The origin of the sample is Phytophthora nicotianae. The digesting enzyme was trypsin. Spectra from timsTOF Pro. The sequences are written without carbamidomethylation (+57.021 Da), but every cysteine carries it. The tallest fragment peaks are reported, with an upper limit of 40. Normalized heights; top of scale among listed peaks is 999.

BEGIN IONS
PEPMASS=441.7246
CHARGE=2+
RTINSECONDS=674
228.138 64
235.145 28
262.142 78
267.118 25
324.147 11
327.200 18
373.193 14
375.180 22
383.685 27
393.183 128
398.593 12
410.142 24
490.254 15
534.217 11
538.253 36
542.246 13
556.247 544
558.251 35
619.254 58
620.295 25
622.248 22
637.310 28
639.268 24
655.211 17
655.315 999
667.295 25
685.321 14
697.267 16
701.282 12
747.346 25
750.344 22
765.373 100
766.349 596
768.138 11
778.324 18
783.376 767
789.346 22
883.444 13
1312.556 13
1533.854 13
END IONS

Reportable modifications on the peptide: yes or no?
No, none.

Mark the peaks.
262.14 = y2, 393.18 = y3, 556.25 = y4, 655.32 = y5, 783.38 = y6, 228.14 = b2, 637.31 = y5-H2O, 765.37 = y6-H2O, 766.35 = y6-NH3, 410.14 = internal YMD

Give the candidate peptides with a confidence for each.
VQVYMDK, probability 99%

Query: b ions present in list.
b2.

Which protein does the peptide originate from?
Receptor expression-enhancing protein 5 (AM587_10012276, A0A0W8C6C3), residues 84 to 90 (shared; other genes: 1).

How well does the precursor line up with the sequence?
The calculated m/z comes out at 441.7231, for an error of +3.3 ppm.